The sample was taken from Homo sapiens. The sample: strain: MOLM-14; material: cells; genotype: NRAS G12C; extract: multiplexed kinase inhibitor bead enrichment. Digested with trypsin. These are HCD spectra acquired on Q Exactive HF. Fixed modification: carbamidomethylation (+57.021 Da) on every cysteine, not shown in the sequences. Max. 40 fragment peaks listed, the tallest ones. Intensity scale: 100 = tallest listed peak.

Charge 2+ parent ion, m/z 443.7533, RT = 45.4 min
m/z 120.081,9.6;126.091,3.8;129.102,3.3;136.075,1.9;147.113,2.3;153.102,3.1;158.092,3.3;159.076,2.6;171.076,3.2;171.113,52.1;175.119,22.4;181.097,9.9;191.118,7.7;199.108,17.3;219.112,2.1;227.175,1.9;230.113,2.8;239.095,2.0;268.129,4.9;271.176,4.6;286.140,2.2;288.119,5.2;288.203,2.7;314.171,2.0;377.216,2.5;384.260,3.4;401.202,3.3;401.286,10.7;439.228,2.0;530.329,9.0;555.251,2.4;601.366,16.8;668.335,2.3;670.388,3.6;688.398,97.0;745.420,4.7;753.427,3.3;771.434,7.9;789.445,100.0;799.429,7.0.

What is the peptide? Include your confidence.
PTSAELLR
Estimated confidence: 0.99

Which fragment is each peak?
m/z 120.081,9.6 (?);126.091,3.8 (?);129.102,3.3 (?);136.075,1.9 (?);147.113,2.3 (?);153.102,3.1 (?);158.092,3.3 (y1-NH3+);159.076,2.6 (internal SA);171.076,3.2 (?);171.113,52.1 (a2+);175.119,22.4 (y1+);181.097,9.9 (b2-H2O+);191.118,7.7 (?);199.108,17.3 (b2+);219.112,2.1 (?);227.175,1.9 (internal LL);230.113,2.8 (?);239.095,2.0 (?);268.129,4.9 (b3-H2O+);271.176,4.6 (y2-NH3+);286.140,2.2 (b3+);288.119,5.2 (internal SAE);288.203,2.7 (y2+);314.171,2.0 (internal AEL);377.216,2.5 (?);384.260,3.4 (y3-NH3+);401.202,3.3 (internal SAEL);401.286,10.7 (y3+);439.228,2.0 (?);530.329,9.0 (y4+);555.251,2.4 (?);601.366,16.8 (y5+);668.335,2.3 (?);670.388,3.6 (y6-H2O+);688.398,97.0 (y6+);745.420,4.7 (?);753.427,3.3 (?);771.434,7.9 (y7-H2O+);789.445,100.0 (y7+);799.429,7.0 (?).

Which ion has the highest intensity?
m/z 789.445, ion y7+, the last 7 residues (TSAELLR), charge 1+.

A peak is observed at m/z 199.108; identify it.
The signal at m/z 199.108 is annotated b2+: the first 2 residues (PT), charge 1+.

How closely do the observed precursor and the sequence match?
Referenced to the computed m/z of 443.7533, the error is +0.1 ppm.